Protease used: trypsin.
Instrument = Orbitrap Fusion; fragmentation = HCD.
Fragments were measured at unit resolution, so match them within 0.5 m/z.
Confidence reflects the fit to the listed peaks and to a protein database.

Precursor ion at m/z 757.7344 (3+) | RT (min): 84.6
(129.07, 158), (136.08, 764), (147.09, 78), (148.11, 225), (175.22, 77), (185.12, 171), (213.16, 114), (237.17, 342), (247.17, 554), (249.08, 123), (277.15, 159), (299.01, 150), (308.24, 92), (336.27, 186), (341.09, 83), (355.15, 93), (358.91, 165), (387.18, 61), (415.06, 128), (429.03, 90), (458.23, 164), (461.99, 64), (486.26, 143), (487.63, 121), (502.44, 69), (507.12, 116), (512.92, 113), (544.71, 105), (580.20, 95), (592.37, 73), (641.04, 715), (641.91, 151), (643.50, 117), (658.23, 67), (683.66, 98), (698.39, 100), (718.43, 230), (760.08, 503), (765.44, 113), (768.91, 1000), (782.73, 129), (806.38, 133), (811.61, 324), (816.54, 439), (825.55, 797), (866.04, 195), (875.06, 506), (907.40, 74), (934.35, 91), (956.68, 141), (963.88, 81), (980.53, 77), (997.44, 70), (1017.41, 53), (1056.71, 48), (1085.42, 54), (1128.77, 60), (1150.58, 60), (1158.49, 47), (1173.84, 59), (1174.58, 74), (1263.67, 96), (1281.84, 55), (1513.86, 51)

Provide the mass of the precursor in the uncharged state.
It comes to 2270.181 Da, via (m/z − 1.00728) × 3.

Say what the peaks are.
y1 +E at 148.11, y2 +V at 247.17, b2 +VH at 237.17, b3 +V at 336.27, b8 at 806.38, b11 +KTD at 1150.58, b12 +I at 1263.67, b14^2 +GD at 718.43, b15^2 +T at 768.91, b15^3 at 512.92, b16^2 +L at 825.55, b17^2 +V at 875.06, b18^2 +Y at 956.68, b15-H2O^2 at 760.08, b16-H2O^2 at 816.54, b17-H2O^2 at 866.04, a3 at 308.24, immonium Y at 136.08

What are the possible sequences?
1) VHVADNGLKTDIGDTLVYIVE - 98%

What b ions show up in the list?
b2, b3, b8, b11, b12, b14, b15, b16, b17 and b18.

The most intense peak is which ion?
The peak at m/z 768.91 comes from b15^2, that is, the first 15 residues (VHVADNGLKTDIGDT), charge 2+.